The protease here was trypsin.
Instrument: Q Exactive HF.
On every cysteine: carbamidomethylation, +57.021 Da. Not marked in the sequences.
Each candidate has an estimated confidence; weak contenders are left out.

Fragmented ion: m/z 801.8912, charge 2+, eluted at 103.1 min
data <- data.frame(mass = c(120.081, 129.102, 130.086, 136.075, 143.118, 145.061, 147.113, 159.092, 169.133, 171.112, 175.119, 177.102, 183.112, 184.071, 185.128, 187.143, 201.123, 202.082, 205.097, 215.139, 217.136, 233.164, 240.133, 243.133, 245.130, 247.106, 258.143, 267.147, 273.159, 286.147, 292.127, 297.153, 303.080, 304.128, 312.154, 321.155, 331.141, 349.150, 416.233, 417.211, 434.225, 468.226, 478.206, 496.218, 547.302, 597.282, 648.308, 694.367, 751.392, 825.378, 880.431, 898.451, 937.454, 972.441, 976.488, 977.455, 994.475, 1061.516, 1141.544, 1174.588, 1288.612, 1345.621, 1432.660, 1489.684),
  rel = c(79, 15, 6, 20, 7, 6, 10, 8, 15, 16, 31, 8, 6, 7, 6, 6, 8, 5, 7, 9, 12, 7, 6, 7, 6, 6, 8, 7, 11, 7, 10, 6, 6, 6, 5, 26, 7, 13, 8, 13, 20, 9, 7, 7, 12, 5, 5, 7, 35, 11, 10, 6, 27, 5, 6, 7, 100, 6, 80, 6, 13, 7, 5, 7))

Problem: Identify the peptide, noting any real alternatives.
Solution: IGSGFFGGEGFIMQR
ID confidence: 0.99
Other candidates: none found

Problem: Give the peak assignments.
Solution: y1+ (175.12) | y4+ (547.30) | y5+ (694.37) | y6+ (751.39) | y7+ (880.43) | y8+ (937.45) | y9+ (994.48) | y10+ (1141.54) | y11+ (1288.61) | y12+ (1345.62) | y13+ (1432.66) | y14+ (1489.68) | b2+ (171.11) | b3+ (258.14) | y2-NH3+ (286.15) | y9-NH3+ (977.46) | b3-H2O+ (240.13) | b4-H2O+ (297.15) | b7-H2O+ (648.31) | a2+ (143.12) | int. GS (145.06) | int. GF-CO (177.10) | int. GSG-H2O (184.07) | int. GSG (202.08) | int. GF (205.10) | int. IM-CO (217.14) | int. IM (245.13) | int. SGF (292.13) | int. GSGF (349.15) | immonium F (120.08)